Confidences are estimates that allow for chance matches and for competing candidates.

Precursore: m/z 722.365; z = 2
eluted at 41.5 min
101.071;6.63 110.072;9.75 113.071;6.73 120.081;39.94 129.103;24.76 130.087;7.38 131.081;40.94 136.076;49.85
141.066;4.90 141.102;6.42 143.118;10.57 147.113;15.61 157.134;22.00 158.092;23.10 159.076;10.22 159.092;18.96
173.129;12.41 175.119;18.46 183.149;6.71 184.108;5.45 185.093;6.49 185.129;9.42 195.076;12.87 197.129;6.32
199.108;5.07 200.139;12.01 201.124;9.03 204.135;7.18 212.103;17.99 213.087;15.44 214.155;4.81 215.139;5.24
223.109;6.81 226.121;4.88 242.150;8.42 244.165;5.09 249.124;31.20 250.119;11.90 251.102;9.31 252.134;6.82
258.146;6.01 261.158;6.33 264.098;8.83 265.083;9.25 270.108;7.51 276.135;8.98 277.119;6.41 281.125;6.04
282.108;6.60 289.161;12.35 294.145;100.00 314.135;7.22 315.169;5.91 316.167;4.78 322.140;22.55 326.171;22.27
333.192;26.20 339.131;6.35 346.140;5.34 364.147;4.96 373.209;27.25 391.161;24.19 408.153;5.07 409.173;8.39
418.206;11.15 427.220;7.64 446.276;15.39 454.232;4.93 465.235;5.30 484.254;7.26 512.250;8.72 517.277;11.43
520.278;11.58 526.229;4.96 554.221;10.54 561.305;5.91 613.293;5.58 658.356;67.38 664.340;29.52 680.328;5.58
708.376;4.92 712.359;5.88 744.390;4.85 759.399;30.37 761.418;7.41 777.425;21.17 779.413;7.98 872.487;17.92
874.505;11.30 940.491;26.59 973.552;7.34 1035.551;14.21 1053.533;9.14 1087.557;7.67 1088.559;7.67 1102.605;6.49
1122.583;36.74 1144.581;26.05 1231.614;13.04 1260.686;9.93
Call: [Carbamidomethyl]-TYSYLTPDLWK [0.80]
Observed mass: 1442.715 Da
Interpreted peaks: 294.15: a2 | 658.36: y5 | 136.08: immonium Y | 131.08: a1 | 1122.58: y9 | 759.40: y6 | 333.19: y2 | 129.10: y1-H2O | 391.16: b3-H2O | 322.14: b2 | 326.17: internal PDL | 159.09: immonium W | 872.49: y7 | 147.11: y1 | 446.28: y3 | 1035.55: y8 | 554.22: b4-H2O | 159.08: b1 | 512.25: internal PDLW | 409.17: b3 | 427.22: internal LTPD | 130.09: y1-NH3 | 314.14: internal TPD | 561.31: y4 | 465.24: internal SYLT | 316.17: y2-NH3

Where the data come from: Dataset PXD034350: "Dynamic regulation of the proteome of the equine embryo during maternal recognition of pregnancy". Sample source (organism): Equus caballus. Embryo samples concentrated on 10K Amicon filters, short SDS-PAGE, in-gel reduction, alkylation, LysC and trypsin digestion; nano-LC on a 50 cm C18 EasySpray column coupled to a Q Exactive HF-X, data-dependent acquisition, MaxQuant analysis. The sample: material: embryo (conceptus). The protease here was trypsin. Precursors were fragmented using HCD.